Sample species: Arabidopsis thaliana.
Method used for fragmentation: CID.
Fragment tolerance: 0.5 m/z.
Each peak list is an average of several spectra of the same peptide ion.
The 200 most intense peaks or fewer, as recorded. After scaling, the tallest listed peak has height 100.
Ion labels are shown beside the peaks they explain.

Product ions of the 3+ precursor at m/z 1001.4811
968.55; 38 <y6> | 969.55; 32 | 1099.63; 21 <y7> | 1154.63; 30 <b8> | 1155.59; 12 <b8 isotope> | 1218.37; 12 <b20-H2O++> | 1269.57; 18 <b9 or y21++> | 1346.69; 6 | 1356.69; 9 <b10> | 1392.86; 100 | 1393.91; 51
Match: [iTRAQ8plex]-C[Carbamidomethyl]SDVSSTIDSSLTM[Oxidation]VMGDDMVK[iTRAQ8plex] [toss-up]